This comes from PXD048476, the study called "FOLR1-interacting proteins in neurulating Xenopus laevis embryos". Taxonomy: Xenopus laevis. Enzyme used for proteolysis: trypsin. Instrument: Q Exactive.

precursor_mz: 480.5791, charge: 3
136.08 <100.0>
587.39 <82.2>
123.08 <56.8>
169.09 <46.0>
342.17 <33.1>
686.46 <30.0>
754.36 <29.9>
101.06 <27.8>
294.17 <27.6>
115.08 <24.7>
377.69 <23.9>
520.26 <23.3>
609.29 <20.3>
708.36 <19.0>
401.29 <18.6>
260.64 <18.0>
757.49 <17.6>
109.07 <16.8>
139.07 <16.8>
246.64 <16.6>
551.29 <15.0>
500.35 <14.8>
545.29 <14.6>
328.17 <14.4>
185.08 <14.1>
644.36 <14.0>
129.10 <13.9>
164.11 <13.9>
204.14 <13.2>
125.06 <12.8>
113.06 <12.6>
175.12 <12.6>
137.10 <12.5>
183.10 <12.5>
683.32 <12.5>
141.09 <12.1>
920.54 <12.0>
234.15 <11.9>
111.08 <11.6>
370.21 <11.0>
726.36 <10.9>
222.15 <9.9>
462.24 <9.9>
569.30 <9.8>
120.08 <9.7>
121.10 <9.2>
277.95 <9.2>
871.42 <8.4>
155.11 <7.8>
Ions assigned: 234.15 (y2 +SK) | 609.29 (y5 +M[+15.9949]DI) | 708.36 (y6 +V) | 871.42 (y7 +Y) | 370.21 (b3 +QQI) | 569.30 (b5 +QA) | 129.10 (y1-H2O) | 545.29 (y5-CH4SO) | 644.36 (y6-CH4SO) | 551.29 (b5-H2O) | 136.08 (imm(Y))
Peptide: QQIQAYVM[+15.9949]DISK, strong
Modified residues: oxidation on M8 | Error: +2.0 ppm | Share of listed intensity explained: 24% | Cleavages seen: 5 of 11 | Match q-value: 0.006